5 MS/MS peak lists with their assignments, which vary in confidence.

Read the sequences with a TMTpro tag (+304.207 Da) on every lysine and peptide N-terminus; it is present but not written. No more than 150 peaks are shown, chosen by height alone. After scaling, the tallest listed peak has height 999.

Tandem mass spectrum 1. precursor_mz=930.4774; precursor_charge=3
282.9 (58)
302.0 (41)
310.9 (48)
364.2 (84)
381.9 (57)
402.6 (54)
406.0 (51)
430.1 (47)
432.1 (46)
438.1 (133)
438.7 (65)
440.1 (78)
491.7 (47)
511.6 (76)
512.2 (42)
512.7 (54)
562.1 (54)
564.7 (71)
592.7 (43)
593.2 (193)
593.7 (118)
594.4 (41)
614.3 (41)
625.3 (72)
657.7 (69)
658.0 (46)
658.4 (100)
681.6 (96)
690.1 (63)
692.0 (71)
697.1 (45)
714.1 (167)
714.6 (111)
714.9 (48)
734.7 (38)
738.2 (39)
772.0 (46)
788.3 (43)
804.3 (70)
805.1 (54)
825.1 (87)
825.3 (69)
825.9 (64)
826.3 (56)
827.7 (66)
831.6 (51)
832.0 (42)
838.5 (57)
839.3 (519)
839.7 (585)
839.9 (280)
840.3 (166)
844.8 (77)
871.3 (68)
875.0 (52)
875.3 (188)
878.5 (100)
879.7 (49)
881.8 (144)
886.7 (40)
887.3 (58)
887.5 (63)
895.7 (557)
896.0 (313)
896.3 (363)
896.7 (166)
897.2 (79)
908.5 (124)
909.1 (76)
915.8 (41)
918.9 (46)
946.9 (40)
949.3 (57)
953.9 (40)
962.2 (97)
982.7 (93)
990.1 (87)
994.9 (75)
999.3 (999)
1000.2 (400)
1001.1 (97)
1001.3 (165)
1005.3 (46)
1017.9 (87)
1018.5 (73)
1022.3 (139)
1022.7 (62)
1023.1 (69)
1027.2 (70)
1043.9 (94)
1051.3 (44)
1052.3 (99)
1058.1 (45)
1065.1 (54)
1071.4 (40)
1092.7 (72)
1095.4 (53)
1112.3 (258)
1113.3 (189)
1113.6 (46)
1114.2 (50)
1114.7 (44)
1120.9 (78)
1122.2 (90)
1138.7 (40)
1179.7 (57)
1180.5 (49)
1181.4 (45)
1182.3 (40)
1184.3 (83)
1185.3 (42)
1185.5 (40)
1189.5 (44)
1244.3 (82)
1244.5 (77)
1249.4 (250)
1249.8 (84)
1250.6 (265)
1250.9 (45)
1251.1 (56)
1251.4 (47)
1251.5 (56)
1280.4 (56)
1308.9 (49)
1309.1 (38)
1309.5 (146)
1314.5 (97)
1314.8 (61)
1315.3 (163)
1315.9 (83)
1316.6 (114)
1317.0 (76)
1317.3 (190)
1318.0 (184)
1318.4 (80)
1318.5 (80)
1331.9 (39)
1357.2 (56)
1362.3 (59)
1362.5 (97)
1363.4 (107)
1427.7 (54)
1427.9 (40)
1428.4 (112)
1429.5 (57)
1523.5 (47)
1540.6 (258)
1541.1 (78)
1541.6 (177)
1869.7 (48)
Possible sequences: {"EQQNAFYEILHLPNLNEEQR": 0.99}
Modifications: only the fixed ones
Bonds covered: 14 of 19
Marked peaks:
999.3: y8
839.7: b11^2
895.7: b12^2
1000.2: y8+i
1540.6: b10
1112.3: y9
1249.4: y10
593.2: b7^2
1113.3: y9+i
875.3: b5
714.1: b9^2
1022.3: b6
438.1: b5^2
1314.5: b8
1362.5: y11
681.6: y11^2
1244.3: b18^2
625.3: y10^2
804.3: b4
690.1: b3
562.1: b2
1427.7: b9
1095.4: y9-NH3
1005.3: b6-NH3
432.1: y3
788.3: y6
738.2: y12^2

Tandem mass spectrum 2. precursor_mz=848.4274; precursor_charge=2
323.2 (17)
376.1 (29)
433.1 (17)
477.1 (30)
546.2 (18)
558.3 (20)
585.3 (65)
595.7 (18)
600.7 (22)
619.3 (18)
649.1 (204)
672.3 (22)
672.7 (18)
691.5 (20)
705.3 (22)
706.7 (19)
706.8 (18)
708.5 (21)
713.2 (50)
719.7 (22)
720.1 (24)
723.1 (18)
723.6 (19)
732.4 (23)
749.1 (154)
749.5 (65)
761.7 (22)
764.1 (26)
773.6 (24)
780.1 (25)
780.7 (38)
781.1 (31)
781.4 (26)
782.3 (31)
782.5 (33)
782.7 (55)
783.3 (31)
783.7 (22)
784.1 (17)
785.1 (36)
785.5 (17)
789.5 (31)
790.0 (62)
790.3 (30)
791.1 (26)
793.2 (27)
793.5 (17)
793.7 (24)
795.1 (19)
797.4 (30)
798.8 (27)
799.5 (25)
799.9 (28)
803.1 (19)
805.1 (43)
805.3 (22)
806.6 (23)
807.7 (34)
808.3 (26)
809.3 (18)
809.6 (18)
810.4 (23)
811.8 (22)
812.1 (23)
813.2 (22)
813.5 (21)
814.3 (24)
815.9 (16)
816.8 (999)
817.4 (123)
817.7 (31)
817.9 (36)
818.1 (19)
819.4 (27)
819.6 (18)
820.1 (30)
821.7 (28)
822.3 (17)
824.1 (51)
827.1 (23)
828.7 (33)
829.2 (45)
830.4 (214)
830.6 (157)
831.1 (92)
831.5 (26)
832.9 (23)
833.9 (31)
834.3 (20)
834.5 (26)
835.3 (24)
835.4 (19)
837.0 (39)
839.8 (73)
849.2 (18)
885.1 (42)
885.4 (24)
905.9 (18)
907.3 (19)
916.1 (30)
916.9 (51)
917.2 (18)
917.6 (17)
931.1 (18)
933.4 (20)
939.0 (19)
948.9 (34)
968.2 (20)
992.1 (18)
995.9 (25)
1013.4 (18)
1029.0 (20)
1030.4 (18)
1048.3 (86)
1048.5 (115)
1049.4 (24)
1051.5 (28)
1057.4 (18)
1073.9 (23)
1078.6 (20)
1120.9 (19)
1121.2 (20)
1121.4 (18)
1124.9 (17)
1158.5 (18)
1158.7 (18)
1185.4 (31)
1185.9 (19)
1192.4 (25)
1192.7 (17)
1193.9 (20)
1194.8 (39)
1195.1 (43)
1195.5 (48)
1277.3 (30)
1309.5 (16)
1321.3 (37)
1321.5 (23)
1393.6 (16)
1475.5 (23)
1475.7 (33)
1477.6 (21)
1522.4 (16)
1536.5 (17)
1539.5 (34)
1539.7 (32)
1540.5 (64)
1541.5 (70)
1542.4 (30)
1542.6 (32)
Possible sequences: unassigned

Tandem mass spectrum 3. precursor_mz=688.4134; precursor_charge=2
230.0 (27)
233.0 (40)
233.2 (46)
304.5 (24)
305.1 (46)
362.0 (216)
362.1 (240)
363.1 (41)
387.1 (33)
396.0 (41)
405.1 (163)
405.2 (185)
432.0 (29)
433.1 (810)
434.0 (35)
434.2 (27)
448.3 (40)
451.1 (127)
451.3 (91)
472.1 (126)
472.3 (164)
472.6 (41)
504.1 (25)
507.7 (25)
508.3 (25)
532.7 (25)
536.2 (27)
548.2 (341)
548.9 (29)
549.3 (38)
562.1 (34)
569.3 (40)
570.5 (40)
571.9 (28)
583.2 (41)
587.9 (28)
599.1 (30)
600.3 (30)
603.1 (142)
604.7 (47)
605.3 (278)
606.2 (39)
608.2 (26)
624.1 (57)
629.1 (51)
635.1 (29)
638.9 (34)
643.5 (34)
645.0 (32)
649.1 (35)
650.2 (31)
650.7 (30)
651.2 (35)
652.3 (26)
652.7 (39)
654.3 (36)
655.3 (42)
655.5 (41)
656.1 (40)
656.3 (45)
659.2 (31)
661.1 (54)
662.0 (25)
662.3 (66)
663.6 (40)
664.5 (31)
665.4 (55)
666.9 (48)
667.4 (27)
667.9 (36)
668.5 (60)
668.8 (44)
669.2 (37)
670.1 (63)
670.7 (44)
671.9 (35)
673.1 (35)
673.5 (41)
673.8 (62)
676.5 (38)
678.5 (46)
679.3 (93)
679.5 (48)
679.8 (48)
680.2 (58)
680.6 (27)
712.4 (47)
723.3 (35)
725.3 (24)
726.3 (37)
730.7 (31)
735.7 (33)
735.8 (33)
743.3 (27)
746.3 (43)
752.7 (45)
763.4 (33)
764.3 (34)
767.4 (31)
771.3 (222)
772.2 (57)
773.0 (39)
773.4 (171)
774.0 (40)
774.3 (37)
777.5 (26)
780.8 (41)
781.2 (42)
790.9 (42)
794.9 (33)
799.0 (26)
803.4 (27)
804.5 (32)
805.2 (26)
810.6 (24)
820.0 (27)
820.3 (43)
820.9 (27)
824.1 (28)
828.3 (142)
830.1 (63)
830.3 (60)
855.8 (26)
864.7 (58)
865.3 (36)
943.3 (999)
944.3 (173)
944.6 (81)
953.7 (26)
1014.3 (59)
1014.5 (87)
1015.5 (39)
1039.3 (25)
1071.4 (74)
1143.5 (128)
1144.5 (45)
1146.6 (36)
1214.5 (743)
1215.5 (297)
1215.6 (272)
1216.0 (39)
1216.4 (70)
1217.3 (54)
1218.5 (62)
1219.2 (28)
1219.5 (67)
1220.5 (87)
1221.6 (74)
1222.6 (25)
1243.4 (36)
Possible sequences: {"GSPGPAGPK": 0.90}
Modifications: only the fixed ones
Bonds covered: 6 of 8
Marked peaks:
433.1: y1-H2O
548.2: y2
605.3: y3
362.1: b1
771.3: b6
773.4: y5
603.1: b4
828.3: b7
451.1: y1
679.3: p-H2O^2
1014.5: y8
830.3: y6
772.2: b6+i
363.1: b1+i
1015.5: y8+i
606.2: y3+i
434.0: y1-H2O+i

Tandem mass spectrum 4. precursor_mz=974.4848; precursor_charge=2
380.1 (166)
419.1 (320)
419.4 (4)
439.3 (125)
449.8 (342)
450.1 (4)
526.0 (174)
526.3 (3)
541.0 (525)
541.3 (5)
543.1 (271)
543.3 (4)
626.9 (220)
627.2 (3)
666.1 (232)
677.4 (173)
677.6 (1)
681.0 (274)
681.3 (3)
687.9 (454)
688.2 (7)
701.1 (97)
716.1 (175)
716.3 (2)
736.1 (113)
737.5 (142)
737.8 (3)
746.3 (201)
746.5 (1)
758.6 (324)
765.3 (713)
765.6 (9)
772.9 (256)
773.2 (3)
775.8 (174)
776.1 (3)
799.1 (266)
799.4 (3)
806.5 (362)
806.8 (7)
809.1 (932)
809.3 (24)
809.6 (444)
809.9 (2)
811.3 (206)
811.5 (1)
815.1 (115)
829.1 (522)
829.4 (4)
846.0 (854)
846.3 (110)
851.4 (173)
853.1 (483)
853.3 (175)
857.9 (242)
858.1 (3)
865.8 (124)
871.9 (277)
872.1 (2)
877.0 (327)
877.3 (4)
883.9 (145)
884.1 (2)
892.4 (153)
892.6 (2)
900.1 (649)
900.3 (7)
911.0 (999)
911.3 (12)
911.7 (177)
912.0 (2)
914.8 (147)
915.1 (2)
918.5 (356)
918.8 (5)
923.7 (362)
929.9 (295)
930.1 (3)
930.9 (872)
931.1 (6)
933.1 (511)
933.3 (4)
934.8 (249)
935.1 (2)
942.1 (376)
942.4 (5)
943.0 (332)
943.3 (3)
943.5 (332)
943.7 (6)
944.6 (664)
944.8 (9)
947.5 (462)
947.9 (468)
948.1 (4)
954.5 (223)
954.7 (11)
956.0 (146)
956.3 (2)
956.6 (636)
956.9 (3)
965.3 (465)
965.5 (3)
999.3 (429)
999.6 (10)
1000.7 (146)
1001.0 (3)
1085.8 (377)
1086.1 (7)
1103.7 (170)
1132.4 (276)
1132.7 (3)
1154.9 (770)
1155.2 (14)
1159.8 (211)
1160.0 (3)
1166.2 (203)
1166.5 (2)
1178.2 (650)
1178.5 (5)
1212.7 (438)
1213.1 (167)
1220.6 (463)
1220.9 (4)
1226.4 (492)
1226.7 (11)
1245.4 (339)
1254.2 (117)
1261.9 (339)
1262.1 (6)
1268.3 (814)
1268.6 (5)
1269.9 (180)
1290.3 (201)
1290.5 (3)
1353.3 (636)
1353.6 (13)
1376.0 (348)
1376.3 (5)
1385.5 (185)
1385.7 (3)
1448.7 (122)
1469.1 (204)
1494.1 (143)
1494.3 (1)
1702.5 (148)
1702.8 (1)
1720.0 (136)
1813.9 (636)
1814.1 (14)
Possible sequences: no peptide assigned

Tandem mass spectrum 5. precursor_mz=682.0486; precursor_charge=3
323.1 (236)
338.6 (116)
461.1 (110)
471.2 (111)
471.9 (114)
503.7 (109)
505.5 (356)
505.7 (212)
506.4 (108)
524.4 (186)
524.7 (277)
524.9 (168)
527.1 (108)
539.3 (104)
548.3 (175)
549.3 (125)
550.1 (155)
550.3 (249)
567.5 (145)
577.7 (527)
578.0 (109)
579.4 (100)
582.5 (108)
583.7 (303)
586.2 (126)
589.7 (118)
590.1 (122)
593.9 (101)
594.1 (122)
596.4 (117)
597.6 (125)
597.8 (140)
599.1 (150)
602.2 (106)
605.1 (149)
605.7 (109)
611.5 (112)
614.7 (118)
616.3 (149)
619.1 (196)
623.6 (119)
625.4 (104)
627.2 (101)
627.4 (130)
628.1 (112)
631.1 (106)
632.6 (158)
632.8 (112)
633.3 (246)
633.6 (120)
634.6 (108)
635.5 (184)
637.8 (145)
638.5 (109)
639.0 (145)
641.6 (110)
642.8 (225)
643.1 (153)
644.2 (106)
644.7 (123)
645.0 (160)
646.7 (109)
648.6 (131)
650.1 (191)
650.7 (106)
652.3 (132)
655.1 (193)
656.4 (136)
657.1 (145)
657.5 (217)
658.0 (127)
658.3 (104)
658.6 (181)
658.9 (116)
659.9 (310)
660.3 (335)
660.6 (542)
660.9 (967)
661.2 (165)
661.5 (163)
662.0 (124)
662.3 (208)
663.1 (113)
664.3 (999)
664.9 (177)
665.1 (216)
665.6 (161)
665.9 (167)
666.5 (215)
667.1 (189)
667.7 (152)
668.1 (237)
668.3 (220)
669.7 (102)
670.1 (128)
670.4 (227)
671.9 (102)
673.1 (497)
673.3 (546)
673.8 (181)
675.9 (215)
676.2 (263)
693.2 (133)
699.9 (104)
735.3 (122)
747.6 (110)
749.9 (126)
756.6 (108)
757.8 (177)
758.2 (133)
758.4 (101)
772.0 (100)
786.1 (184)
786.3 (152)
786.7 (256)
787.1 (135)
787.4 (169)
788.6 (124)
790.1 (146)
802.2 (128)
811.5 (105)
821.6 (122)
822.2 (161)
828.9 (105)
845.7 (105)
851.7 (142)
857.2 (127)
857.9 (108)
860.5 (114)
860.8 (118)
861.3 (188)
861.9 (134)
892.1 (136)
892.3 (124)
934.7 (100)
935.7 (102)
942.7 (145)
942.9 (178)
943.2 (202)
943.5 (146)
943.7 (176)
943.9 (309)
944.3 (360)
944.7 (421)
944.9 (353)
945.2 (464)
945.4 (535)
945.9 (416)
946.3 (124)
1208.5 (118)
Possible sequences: unassigned

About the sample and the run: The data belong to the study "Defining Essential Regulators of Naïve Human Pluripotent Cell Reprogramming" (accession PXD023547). The material is from Homo sapiens. Sample conditions: material: pluripotent stem cell chromatin; extract: anti-PCGF3+5 chromatin immunoprecipitation (RIME). Protease: trypsin. The spectra come from Orbitrap Fusion Lumos, and fragmentation was by CID. Fragment masses are of low resolution, good to about 0.5 m/z.